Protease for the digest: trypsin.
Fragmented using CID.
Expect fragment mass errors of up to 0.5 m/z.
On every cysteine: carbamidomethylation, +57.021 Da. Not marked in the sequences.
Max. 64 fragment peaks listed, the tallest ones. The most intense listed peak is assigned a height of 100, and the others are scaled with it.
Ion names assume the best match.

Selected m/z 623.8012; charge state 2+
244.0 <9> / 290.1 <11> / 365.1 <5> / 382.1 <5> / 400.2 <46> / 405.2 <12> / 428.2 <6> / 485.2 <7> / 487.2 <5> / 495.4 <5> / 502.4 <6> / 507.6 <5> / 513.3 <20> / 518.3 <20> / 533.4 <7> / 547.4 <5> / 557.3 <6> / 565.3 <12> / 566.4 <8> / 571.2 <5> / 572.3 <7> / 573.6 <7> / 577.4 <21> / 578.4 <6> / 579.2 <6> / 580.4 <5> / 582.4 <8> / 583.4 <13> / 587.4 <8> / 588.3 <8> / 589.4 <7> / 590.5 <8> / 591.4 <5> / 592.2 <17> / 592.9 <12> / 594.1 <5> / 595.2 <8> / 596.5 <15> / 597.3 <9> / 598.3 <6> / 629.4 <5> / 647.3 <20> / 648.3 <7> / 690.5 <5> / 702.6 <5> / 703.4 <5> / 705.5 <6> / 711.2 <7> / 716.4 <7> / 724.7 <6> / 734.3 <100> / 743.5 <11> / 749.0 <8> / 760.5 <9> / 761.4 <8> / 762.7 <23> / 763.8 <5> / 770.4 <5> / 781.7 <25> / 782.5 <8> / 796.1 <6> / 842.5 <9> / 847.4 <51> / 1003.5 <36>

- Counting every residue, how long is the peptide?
  Length: 10 residues.

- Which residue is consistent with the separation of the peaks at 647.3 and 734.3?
  The separation is 87.0, consistent with serine (S) at residue mass 87.0.

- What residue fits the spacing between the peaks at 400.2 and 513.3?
  The difference is 113.1, which corresponds to leucine or isoleucine (L/I), residue mass 113.1.

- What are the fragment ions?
  y6 (734.3), y7 (847.4), b3 (400.2), y8 (1003.5), y4 (518.3), y5 (647.3), b4 (513.3), y3 (405.2), y2 (290.1), b7 (842.5), b2 (244.0), y5 iso1 (648.3), y6-H2O (716.4), a4 (485.2), y8++ (502.4), b3-H2O (382.1), y5-H2O (629.4), b4-H2O (495.4)

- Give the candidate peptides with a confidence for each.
  DQK[Formyl]LSELDDR, good

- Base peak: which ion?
  The signal at m/z 734.3 is annotated y6: the last 6 residues (SELDDR), charge 1+.

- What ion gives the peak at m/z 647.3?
  m/z 647.3: y5, the last 5 residues (ELDDR), charge 1+.